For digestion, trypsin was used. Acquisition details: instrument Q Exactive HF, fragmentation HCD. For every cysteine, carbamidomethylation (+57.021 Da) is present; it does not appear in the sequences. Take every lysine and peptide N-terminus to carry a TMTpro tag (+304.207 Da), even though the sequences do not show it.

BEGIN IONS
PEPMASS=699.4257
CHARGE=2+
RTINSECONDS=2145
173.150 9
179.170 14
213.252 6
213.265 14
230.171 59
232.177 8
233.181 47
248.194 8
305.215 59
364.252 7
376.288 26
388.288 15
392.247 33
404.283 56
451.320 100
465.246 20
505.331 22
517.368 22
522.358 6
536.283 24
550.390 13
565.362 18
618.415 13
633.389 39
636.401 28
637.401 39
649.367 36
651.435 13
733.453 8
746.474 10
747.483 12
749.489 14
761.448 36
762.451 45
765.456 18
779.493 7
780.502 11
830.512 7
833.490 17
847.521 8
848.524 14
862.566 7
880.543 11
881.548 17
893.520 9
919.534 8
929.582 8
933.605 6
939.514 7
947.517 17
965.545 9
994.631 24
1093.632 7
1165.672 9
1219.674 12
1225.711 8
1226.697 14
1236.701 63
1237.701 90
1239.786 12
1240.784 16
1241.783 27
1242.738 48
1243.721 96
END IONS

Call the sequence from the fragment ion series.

The precursor has m/z 699.4257 and charge 2+, which gives a neutral mass of 1396.837 Da.

y series, C-terminal end first, starting from the mass of water plus a proton (19.018):
y1 451.320: +432.302 = K(+304.21)
y2 565.362: +114.042 = N
y3 636.401: +71.039 = A
y4 749.489: +113.088 = L/I
y5 862.566: +113.077 = L/I
y6 933.605: +71.039 = A
Whole peptide (MH+) minus the last y ion: 464.24 = C(+57.02) with the terminal +304.21

Stepping through the b ions from the N-terminus, beginning from a proton (1.007):
b1 465.246: +464.239 = C(+57.02) with the terminal +304.21
b2 536.283: +71.037 = A
b3 649.367: +113.084 = L/I
b4 762.451: +113.084 = L/I
b5 833.490: +71.039 = A
From the last b ion up to MH+ less water: 546.34 = a gap, perhaps K(+304.21) + N

The sequence assigned to this spectrum is CALLANK, and its computed mass is 1396.836 Da. Note that the steps do not separate L from I.

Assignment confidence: firm, 99%
Labelled peaks: [(305.215, "tag ion"), (451.320, "y1"), (465.246, "b1"), (536.283, "b2"), (565.362, "y2"), (636.401, "y3"), (649.367, "b3"), (749.489, "y4"), (762.451, "b4"), (833.490, "b5"), (862.566, "y5"), (933.605, "y6")]